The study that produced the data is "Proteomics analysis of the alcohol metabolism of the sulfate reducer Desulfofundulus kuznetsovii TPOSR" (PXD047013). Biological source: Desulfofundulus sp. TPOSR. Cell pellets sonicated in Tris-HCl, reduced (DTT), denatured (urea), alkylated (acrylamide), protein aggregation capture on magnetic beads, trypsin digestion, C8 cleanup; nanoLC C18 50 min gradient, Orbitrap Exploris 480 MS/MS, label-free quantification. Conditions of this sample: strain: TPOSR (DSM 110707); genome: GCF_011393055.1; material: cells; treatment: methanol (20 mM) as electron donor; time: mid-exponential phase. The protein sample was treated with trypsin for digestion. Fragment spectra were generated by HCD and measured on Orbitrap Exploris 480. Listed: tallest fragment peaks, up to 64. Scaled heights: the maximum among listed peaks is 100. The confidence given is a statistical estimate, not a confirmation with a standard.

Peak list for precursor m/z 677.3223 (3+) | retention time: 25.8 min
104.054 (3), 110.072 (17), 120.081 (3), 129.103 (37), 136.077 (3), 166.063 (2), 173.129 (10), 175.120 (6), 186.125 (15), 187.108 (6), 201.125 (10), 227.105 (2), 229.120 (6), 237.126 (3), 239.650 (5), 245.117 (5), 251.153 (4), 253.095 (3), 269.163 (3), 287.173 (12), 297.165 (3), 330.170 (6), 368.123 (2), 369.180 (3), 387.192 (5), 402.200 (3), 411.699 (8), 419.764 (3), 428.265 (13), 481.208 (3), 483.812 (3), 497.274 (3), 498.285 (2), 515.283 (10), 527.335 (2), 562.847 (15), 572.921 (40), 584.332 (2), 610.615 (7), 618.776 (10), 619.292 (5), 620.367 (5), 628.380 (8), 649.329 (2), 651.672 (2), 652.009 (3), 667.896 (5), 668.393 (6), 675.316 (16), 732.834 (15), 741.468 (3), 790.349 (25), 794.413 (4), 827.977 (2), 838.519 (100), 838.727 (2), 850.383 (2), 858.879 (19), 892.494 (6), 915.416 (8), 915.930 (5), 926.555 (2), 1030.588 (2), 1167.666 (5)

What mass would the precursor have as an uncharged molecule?
Multiplying (m/z − 1.00728) by 3 gives a neutral mass of 2028.945 Da.

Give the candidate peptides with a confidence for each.
SLIHDDLPAMDNDDFRR, 0.99

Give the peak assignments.
y1 175.120 | y3++ 239.650 | y4++ 297.165 | y6++ 411.699 | y10++ 618.776 | y11++ 675.316 | y12++ 732.834 | y13++ 790.349 | y14++ 858.879 | y14+++ 572.921 | y15++ 915.416 | y15+++ 610.615 | b2 201.125 | b7 794.413 | b15++ 850.383 | a2 173.129 | int HDD 368.123 | int IHDD 481.208 | imm. M 104.054 | imm. H 110.072 | imm. F 120.081